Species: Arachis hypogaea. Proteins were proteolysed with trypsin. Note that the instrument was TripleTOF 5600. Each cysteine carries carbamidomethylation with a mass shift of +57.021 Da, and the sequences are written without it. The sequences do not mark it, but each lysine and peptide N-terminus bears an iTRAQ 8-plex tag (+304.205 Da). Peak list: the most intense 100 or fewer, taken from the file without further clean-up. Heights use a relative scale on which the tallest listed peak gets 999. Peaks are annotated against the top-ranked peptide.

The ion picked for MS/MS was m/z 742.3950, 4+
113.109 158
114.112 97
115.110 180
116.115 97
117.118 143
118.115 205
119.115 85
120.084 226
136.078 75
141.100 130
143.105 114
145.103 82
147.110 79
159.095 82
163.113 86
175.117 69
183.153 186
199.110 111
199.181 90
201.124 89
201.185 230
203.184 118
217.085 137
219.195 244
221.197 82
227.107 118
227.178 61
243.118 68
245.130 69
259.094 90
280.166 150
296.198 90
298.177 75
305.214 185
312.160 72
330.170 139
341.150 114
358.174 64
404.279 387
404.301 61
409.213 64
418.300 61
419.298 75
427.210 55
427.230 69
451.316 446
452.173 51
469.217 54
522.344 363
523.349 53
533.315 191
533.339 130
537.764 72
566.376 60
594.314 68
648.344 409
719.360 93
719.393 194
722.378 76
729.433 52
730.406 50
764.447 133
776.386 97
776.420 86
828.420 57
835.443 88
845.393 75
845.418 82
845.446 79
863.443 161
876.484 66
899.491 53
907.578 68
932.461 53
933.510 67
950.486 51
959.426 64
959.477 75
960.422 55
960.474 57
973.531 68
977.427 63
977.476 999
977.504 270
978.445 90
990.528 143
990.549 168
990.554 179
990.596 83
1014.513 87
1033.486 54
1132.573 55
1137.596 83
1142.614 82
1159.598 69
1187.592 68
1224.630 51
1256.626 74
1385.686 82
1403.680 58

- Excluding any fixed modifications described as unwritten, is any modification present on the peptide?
  Yes. To be listed: deamidation on N3.

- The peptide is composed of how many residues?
  22 residues.

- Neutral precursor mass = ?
  Take the m/z, subtract 1.00728, multiply what remains by 4, and you get 2965.551 Da.

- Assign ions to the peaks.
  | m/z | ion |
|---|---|
| 451.32 | y1+ +K |
| 522.34 | y2+ +A |
| 764.45 | y4+ +NQ |
| 990.55 | y6+ +PE |
| 1137.60 | y7+ +F |
| 1224.63 | y8+ +S |
| 404.28 | b1+ +V |
| 533.32 | b2+ +E |
| 648.34 | b3+ +N[+0.9840] |
| 719.39 | b4+ +A |
| 776.42 | b5+ +G |
| 863.44 | b6+ +S |
| 977.48 | b7+ +N |
| 1187.59 | b9+ +PI |
| 1403.68 | b11+ +SE |
| 876.48 | y5-NH3+ |
| 973.53 | y6-NH3+ |
| 845.42 | b6-H2O+ |
| 959.48 | b7-H2O+ |
| 1256.63 | b10-H2O+ |
| 1385.69 | b11-H2O+ |
| 835.44 | a6+ |
| 113.11 | reporter |
| 114.11 | reporter |
| 115.11 | reporter |
| 116.12 | reporter |
| 117.12 | reporter |
| 118.12 | reporter |
| 119.12 | reporter |
| 523.35 | y2+ M+1 |
| 960.47 | b7-H2O+ M+1 |

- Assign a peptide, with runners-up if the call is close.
  VEN[+0.9840]AGSNPISEILLSFPENQAK
Confidence in the match: 99%